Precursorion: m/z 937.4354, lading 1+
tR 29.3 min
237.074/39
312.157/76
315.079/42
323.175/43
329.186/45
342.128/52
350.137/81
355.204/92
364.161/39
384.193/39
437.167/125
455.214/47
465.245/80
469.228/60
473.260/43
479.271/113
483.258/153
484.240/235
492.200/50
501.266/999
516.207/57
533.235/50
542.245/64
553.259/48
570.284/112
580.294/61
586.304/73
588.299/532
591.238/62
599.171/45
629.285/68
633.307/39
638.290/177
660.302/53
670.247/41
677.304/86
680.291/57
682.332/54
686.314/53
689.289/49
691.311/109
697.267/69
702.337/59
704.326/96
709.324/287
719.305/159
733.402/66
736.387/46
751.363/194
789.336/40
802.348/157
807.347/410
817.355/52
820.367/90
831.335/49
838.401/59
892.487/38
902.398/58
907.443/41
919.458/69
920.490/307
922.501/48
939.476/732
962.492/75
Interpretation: DAYSPGQTV, probability 0.99
Mods: none; Monoisotopic mass: 936.4189 Da; Precursor error: +9.9 ppm; Cleavages seen: 6 of 8; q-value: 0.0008; Protein: Complement C5 (C5, P01031); Residues: 580-588; Species: Homo sapiens; Measured neutral mass: 936.428 Da; Order not shown by the fragments: D1-A2, P5-G6
Fragment matches:
329.186,y3-H2O
350.137,b3
384.193,internal PGQT
437.167,b4
483.258,y5-H2O
484.240,y5-NH3
501.266,y5
516.207,b5-H2O
570.284,y6-H2O
588.299,y6
591.238,b6
691.311,a7
719.305,b7
751.363,y7
802.348,b8-H2O
820.367,b8

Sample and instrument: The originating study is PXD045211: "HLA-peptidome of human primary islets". The sample was obtained from Homo sapiens. The sample: material: pancreatic islets; clinical group: non-diabetic donor; treatment: none (untreated); extract: HLA class I-bound peptides (W6/32 immunoprecipitation). These are peptides measured without any protease digest. Tandem mass spectra were obtained on timsTOF SCP.